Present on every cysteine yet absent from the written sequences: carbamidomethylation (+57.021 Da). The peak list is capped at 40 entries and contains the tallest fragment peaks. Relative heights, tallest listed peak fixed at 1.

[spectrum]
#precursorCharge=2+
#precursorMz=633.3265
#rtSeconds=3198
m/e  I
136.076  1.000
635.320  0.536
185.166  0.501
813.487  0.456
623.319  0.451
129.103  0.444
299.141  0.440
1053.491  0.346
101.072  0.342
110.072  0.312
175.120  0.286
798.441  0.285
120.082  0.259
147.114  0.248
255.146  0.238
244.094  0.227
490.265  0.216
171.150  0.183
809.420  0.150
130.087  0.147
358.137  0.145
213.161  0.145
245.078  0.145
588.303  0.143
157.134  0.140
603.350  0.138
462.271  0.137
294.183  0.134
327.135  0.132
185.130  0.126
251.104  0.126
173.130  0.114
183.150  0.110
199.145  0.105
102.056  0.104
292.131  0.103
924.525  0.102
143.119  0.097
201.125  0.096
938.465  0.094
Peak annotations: 175.120 (y1), 623.319 (y5), 809.420 (y7), 938.465 (y8), 1053.491 (y9), 213.161 (b2), 185.166 (a2), 102.056 (imm(E)), 136.076 (imm(Y))
Top candidate: LVDESVPYTSR
Reliability: confident, 99%
Modified residues: none
Calculated mass: 1264.6299 Da
Precursor error: +6.7 ppm
Protein match: Protein RER1 (CAALFM_C703800WA, A0A1D8PRG8)
Measured neutral mass: 1264.638 Da

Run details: Sample source (organism): Candida albicans. Sample details: material: isolated mitochondria; extract: FASP trypsin digest. Protease used: trypsin. How were the spectra acquired? On LTQ Orbitrap Elite, using HCD.